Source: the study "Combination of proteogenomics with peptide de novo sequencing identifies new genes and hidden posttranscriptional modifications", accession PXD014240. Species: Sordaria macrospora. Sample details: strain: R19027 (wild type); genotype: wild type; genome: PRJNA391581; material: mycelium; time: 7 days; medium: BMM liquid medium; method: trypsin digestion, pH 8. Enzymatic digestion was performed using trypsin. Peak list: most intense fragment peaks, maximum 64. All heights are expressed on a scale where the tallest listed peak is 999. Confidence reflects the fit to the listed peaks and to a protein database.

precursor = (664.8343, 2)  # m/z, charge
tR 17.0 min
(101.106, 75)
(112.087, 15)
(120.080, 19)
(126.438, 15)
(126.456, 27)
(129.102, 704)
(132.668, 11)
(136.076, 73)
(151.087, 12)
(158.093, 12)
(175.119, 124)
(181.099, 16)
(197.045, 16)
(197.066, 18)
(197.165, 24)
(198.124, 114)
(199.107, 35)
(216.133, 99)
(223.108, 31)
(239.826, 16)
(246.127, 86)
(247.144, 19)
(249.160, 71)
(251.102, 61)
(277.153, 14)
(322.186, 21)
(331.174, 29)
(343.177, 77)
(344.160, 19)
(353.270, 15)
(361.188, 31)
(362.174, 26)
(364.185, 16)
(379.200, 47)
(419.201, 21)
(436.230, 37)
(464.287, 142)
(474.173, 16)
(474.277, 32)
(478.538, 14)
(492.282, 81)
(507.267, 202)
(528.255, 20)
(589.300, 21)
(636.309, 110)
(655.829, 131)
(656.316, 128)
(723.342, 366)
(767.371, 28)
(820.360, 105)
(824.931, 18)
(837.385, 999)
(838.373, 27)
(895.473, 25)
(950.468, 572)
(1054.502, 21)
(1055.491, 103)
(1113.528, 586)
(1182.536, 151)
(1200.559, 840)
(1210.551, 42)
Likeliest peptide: KSYINSEANFR
Conf.: 99%
Molecular formula: C58H89N17O19
Calculated monoisotopic mass: 1327.6521 Da
Precursor error: +1.5 ppm
Intensity explained: 77%
Bonds covered: 10 of 10
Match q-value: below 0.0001
From protein: Transaldolase (SMACR_05032, A0A8S9A325)
Organism: Sordaria macrospora
Measured neutral mass: 1327.654 Da
Residues whose order the peaks leave open: none
Fragment annotation:
- a1, 101.106
- immonium R-NH3, 112.087
- immonium F, 120.080
- immonium Y, 136.076
- y1-NH3, 158.093
- y1, 175.119
- b2-H2O, 198.124
- b2-NH3, 199.107
- b2, 216.133
- SY-CO internal, 223.108
- YI-CO internal, 249.160
- SY internal, 251.102
- YI internal, 277.153
- y2, 322.186
- b3-H2O, 361.188
- y6^2+, 362.174
- SYI internal, 364.185
- b3, 379.200
- y7^2+, 419.201
- y3, 436.230
- a4, 464.287
- b4-H2O, 474.277
- b4, 492.282
- y4, 507.267
- b5-NH3, 589.300
- y5, 636.309
- prec-H2O^2+, 655.829
- prec-NH3^2+, 656.316
- y6, 723.342
- y7-NH3, 820.360
- y7, 837.385
- y8, 950.468
- y9, 1113.528
- y10, 1200.559